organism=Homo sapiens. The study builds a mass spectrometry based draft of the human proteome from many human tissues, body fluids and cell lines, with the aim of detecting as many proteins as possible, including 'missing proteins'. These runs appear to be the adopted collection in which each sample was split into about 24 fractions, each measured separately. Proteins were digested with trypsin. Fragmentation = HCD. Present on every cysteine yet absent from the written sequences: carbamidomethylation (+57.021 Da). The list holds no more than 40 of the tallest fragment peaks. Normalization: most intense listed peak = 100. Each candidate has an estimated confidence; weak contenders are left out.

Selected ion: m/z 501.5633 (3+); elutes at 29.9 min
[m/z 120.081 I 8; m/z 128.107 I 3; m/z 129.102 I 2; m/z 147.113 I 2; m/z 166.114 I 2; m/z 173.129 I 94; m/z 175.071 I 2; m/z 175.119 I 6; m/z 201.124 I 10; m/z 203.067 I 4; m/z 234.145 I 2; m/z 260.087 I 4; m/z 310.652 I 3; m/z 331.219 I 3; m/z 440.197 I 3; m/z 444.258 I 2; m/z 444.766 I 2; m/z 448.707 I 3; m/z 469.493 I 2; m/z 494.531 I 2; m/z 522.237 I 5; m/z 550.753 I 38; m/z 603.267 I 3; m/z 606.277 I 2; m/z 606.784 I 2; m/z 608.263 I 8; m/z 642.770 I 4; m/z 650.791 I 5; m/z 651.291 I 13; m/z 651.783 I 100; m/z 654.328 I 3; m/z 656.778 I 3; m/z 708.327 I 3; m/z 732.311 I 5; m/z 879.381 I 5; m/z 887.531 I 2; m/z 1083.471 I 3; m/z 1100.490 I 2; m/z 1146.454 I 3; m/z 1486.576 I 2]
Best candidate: SISN(+0.98)GFFECERR
ID confidence: secure, 99%
Modified residues: deamidation on N4; Molecular formula: C63H95N19O22S; Calculated mass: 1501.6620 Da; Precursor mass error: +4.0 ppm; Measured neutral mass: 1501.668 Da; Stretches of unproven order: F7-E8, C9-E10
Explained peaks: 651.783 [y10^2] | 173.129 [a2] | 550.753 [y8^2] | 201.124 [b2] | 608.263 [y9^2] | 120.081 [imm. F] | 175.119 [y1] | 879.381 [y6-17] | 732.311 [y5-17] | 522.237 [y7^2] | 260.087 [internal SN(+0.98)G] | 642.770 [y10-18^2] | 203.067 [internal SN(+0.98)] | 603.267 [y4-17] | 448.707 [y6^2] | 708.327 [y11^2] | 310.652 [y4^2] | 440.197 [y6-17^2] | 1083.471 [y8-17] | 331.219 [y2] | 175.071 [internal SN(+0.98)-28] | 1100.490 [y8] | 166.114 [y2^2]